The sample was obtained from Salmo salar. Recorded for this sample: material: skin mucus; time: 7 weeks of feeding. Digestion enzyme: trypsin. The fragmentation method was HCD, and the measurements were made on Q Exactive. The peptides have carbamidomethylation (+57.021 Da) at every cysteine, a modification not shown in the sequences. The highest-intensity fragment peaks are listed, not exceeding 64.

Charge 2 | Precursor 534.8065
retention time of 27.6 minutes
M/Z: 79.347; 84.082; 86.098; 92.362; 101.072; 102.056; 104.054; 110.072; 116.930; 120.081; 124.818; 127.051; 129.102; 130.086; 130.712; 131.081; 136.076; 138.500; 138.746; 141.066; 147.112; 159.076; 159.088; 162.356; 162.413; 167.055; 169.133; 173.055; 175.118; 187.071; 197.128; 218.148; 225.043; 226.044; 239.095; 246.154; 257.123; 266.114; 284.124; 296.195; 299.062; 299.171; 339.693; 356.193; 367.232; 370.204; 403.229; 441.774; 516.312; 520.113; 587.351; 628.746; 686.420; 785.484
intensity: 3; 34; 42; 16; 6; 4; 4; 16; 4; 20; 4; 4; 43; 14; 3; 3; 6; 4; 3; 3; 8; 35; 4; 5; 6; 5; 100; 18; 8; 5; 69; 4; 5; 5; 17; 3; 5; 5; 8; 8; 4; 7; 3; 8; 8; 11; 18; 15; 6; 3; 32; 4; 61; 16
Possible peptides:
- DAPVVAINAAK	0.99
Molecular formula: C47H81N13O15
Calculated monoisotopic mass: 1067.5975 Da
Mass error: +0.9 ppm
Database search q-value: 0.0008
Stretches of unproven order: D1-A2, N8-A9
Labelled peaks:
686.42	y7
129.10	y1-H2O
86.10	immonium L/I
159.08	a2
84.08	immonium K-NH3
587.35	y6
403.23	y4
785.48	y8
441.77	y9(2+)
130.09	y1-NH3
370.20	int AINA
147.11	y1
284.12	b3
367.23	int APVV
296.20	int PVV
299.17	int AIN
516.31	y5
257.12	int NAA
266.11	b3-H2O
187.07	b2
218.15	y2